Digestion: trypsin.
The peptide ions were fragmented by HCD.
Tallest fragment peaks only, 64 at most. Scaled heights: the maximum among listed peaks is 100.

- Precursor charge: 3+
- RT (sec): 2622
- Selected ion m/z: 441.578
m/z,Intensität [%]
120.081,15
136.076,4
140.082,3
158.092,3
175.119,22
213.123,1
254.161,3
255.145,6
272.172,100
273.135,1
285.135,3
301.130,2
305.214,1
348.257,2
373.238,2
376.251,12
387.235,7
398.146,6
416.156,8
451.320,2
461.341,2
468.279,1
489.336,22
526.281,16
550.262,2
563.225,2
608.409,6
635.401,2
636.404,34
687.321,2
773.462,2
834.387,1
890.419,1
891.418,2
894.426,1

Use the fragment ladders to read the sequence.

The 3+ precursor at m/z 441.578 corresponds to a neutral mass of 1321.712 Da.

y series, read from the C-terminus, beginning at water plus a proton (19.018):
y1 175.119: +156.101 = R
y2 272.172: +97.053 = P
y4 550.262: +278.090 = a gap, perhaps D + Y, or F + M, or M + M(+15.99)
y5 687.321: +137.059 = H
y6 834.387: +147.066 = F
The whole peptide (MH+) lies 488.33 above the last y ion, matching a gap, perhaps A + L/I, after taking off the terminal +304.21

Start at 1.007 (a proton) and follow the b series from the N-terminus:
b1 376.251: +375.244 = A with the terminal +304.21
b2 489.336: +113.085 = L/I
b3 636.404: +147.068 = F
b4 773.462: +137.058 = H

These singly charged ions give only part of the sequence: [TMTpro]-ALFH(278.090 Da)PR. Read L as L or I.

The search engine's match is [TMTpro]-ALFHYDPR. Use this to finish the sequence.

Gap 278.090 -> YD (278.090)
Calculated mass 1321.710 Da; observed 1321.712 Da.

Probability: 0.99
Explained peaks:
m/z 175.12: y1
m/z 272.17: y2
m/z 550.26: y4
m/z 687.32: y5
m/z 834.39: y6
m/z 376.25: b1
m/z 489.34: b2
m/z 636.40: b3
m/z 773.46: b4
m/z 387.24: b4 2+
m/z 526.28: b6 2+
m/z 158.09: y1-NH3
m/z 254.16: y2-H2O
m/z 255.15: y2-NH3
m/z 348.26: a1
m/z 461.34: a2
m/z 608.41: a3
m/z 273.14: int. HY-CO
m/z 285.14: int. FH
m/z 301.13: int. HY
m/z 416.16: int. HYD
m/z 563.23: int. FHYD
m/z 120.08: imm(F)
m/z 136.08: imm(Y)
m/z 305.21: tag ion